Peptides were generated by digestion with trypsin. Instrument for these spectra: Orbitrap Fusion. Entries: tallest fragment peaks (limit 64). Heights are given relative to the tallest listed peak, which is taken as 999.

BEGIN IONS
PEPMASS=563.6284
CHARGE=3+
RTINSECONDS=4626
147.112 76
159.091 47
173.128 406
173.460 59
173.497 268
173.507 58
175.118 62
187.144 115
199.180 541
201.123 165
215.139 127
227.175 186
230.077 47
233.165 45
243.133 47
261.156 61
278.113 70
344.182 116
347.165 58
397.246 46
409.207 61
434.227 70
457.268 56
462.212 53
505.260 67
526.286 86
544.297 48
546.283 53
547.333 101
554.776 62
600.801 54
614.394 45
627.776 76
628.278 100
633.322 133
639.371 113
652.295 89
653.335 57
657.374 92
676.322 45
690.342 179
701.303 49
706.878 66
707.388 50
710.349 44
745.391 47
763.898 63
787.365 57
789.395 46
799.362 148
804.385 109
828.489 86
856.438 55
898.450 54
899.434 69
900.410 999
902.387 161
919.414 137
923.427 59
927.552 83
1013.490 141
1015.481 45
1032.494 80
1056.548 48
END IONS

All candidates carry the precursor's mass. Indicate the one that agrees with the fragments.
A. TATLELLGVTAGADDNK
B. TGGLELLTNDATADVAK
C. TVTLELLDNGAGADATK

C, peptide TVTLELLDNGAGADATK.

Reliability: 0.99
Ions assigned:
147.112,y1
434.227,y4
505.260,y5
633.322,y7
690.342,y8
804.385,y9
919.414,y10
1032.494,y11
201.123,b2
544.297,b5
657.374,b6
1056.548,b10
787.365,y9-NH3
902.387,y10-NH3
1015.481,y11-NH3
397.246,b4-H2O
526.286,b5-H2O
639.371,b6-H2O
173.128,a2
344.182,internal TLE
457.268,internal TLEL
Probable co-eluting peptide: IITFQDFDK, 2+, precursor 563.79. Ions: b2 227.175, y3 409.207, y5 652.295, y6 799.362, y7 900.410, y8 1013.490